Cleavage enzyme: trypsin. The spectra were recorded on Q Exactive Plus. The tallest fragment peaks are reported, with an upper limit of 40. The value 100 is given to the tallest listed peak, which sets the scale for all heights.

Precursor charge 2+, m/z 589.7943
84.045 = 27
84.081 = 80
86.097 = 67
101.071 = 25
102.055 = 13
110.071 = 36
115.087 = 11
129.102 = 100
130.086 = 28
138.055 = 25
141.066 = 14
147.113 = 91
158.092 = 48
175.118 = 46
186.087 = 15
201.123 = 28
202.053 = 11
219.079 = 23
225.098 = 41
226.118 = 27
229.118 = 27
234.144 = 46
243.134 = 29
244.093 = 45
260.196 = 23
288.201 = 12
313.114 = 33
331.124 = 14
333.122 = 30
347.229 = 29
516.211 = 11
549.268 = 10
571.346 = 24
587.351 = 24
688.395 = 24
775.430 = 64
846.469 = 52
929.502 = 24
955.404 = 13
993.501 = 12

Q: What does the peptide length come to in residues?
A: The peptide is 11 residues long.

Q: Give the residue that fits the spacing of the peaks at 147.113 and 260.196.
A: That is a gap of 113.083, so it matches leucine or isoleucine (L/I) (residue mass 113.084).

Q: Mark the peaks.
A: immonium Q-NH3 (84.045); immonium K-NH3 (84.081); immonium L/I (86.097); immonium Q (101.071); y1-H2O (129.102); y1-NH3 (130.086); y1 (147.113); a2 (158.092); b2 (186.087); y2 (260.196); b3 (333.122); y5 (587.351); y6 (688.395); y7 (775.430); y8 (846.469); y9-CH4SO (929.502); y9 (993.501)

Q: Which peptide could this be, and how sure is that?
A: NAM(+15.99)ASTAQQLK 0.99

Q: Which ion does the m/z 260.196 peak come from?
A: The peak at m/z 260.196 belongs to y2, i.e. the last 2 residues (LK), charge 1+.